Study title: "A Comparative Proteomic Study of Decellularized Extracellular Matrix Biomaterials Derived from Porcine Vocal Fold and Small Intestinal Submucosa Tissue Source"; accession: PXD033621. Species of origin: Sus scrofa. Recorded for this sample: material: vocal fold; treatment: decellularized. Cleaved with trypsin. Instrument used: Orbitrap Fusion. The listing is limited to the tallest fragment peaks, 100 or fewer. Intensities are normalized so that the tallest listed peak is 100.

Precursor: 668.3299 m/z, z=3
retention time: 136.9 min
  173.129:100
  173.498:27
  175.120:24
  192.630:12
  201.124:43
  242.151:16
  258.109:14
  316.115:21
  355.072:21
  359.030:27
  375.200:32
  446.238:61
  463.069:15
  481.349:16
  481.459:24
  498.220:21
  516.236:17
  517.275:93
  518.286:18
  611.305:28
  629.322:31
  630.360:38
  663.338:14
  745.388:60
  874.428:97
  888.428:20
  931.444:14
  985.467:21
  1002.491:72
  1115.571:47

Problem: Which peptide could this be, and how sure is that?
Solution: SLEADLMQLQEDLAAAER, high, 99%

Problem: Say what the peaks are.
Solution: 173.129 a2; 175.120 y1; 201.124 b2; 242.151 internal QL; 258.109 internal QE; 316.115 internal EAD; 375.200 y3; 446.238 y4; 498.220 b5-18; 516.236 b5; 517.275 y5; 611.305 b6-18; 629.322 b6; 630.360 y6; 745.388 y7; 874.428 y8; 985.467 y9-17; 1002.491 y9; 1115.571 y10

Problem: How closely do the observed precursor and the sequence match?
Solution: The theoretical value, m/z 668.3298, yields a relative error of +0.1 ppm.

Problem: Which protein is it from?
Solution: Myosin-11 (A0A480XQF0), residues 1714 to 1731; the same sequence is also encoded elsewhere (other genes: 21).